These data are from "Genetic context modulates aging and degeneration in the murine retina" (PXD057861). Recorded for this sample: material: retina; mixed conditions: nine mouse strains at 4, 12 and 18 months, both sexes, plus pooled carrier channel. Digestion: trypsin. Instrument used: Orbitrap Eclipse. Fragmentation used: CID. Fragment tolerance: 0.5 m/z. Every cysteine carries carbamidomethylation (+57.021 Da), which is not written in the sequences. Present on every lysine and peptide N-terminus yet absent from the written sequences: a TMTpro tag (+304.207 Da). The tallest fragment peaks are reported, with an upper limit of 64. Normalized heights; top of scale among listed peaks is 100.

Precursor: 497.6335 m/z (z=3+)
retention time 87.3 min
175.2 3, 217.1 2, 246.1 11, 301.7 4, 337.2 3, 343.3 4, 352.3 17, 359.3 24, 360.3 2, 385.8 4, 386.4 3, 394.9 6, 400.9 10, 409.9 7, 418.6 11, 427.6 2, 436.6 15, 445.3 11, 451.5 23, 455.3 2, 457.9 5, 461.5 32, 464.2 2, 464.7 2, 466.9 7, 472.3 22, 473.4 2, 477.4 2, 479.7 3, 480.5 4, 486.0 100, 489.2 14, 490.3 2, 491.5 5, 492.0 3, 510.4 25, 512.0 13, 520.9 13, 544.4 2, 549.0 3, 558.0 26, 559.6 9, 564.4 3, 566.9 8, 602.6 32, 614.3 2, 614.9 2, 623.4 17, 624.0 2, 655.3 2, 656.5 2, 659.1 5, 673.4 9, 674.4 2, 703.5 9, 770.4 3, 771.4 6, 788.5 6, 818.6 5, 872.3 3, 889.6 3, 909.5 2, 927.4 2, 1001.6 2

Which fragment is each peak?
  175.2 y1
  246.1 y2
  359.3 y3
  472.3 y4
  559.6 y5
  673.4 y6
  337.2 y6++
  788.5 y7
  394.9 y7++
  889.6 y8
  445.3 y8++
  489.2 b2
  602.6 b3
  703.5 b4
  352.3 b4++
  818.6 b5
  409.9 b5++
  466.9 b6++
  510.4 b7++
  566.9 b8++
  623.4 b9++
  659.1 b10++
  455.3 y4-NH3
  400.9 b5-H2O++
  1001.6 b7-H2O
  558.0 b8-H2O++
  461.5 a2
  360.3 y3 13C
  473.4 y4 13C
  490.3 b2 13C
  674.4 y6 13C

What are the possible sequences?
IALTDNSLIAR, 99%

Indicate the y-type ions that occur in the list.
y1, y2, y3, y4, y5, y6, y7 and y8.

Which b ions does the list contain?
b2, b3, b4, b5, b6, b7, b8, b9 and b10.

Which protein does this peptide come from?
Large ribosomal subunit protein uL30 (Rpl7, P14148), residues 189 to 199.